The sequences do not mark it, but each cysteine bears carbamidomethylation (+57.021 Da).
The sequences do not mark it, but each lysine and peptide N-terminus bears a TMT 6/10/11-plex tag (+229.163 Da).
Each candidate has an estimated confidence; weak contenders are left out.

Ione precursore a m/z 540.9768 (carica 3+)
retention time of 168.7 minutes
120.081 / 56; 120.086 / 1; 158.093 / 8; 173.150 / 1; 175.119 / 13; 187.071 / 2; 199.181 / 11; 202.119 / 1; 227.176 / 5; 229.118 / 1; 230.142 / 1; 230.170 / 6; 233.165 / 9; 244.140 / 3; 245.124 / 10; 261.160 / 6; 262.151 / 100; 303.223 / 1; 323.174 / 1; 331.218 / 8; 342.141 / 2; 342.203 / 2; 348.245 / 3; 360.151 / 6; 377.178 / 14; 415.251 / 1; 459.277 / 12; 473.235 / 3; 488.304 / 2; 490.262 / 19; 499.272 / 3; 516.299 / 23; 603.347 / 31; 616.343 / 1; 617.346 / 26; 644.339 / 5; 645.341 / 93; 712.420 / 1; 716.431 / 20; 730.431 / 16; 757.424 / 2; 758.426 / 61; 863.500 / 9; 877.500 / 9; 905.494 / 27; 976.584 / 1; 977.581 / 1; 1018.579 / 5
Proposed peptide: TQGELFLLLDSR
How sure: firm, 99%
Alternatives: none
PTMs: only the fixed ones | Chemical formula: C70[13C]4H122N17[15N]O22 | Calculated mass: 1619.9086 Da | Precursor error: +0.0 ppm | Share of listed intensity explained: 97% | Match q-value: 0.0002 | Protein match: Superkiller complex protein 2 (SKIC2, Q15477) | Residues: 499-510 | Species: Homo sapiens | Stretches of unproven order: none
Assignments: 262.151 -> y2 | 645.341 -> b4 | 758.426 -> b5 | 120.081 -> immonium F | 603.347 -> y5 | 905.494 -> b6 | 617.346 -> a4 | 516.299 -> b3 | 716.431 -> y6 | 490.262 -> y4 | 730.431 -> a5 | 377.178 -> y3 | 175.119 -> y1 | 459.277 -> b2 | 199.181 -> int LL-28 | 245.124 -> y2-17 | 877.500 -> a6 | 863.500 -> y7 | 233.165 -> int LF-28 | 331.218 -> b1 | 158.093 -> y1-17 | 261.160 -> int LF | 230.170 -> tag ion | 360.151 -> y3-17 | 227.176 -> int LL | 1018.579 -> b7 | 499.272 -> b3-17 | 244.140 -> y2-18 | 473.235 -> y4-17 | 187.071 -> int GE | 342.203 -> int LLD | 488.304 -> a3 | 303.223 -> a1 | 229.118 -> int LD | 977.581 -> y8 13C | 976.584 -> y8

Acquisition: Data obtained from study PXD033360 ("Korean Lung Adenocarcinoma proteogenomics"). Sample organism: Homo sapiens. Conditions of this sample: material: lung tissue; clinical group: never-smoker lung adenocarcinoma without EGFR or ALK alteration; extract: tryptic peptides, high-pH reversed-phase fraction, global proteome; fraction: 4. Proteolysis was carried out with trypsin. Data were collected with HCD fragmentation on Q Exactive.